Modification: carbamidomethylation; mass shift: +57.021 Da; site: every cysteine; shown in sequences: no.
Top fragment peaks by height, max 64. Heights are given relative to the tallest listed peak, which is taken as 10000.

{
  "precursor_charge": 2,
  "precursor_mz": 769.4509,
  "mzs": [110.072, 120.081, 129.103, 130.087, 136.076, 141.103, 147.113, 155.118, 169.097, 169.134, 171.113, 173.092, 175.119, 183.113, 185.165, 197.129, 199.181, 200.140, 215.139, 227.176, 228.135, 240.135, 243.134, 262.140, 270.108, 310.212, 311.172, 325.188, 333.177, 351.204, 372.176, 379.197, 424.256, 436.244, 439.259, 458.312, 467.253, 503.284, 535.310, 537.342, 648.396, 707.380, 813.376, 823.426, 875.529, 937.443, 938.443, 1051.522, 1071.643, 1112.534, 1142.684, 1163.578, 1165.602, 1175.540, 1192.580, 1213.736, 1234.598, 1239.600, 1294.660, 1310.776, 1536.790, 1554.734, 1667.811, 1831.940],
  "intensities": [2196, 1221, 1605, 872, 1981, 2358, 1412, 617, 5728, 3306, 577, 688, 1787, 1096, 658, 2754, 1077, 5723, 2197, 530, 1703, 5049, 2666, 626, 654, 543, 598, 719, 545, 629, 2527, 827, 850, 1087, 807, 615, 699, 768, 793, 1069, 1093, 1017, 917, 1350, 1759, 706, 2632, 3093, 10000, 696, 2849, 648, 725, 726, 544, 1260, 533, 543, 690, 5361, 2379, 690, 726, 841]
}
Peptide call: NLPAAPVNLLVTTSK
Probability correct: 0.99
PTMs: none
Elemental formula: C69H120N18O21
Monoisotopic mass: 1536.8875 Da
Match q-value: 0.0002
What each peak is: y1 +K = 147.11, y4 +TTS = 436.24, y5 +V = 535.31, y6 +L = 648.40, y8 +NL = 875.53, y10 +PV = 1071.64, y11 +A = 1142.68, y12 +A = 1213.74, y13 +P = 1310.78, b2 +NL = 228.14, b3 +P = 325.19, y1-H2O = 129.10, y1-NH3 = 130.09, b4-NH3 = 379.20, a2 = 200.14, internal PAA = 240.14, internal PVN = 311.17, internal PVNL = 424.26, internal PVNLL = 537.34

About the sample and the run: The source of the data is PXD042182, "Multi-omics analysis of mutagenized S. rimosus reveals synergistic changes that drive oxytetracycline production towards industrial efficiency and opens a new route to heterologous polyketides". Organism(s): Streptomyces rimosus subsp. rimosus. Sample details: material: cells. Digest: trypsin. MS used: Q Exactive HF. The peak lists were processed by MaxQuant, which moves fragments of known charge to their 1+ m/z.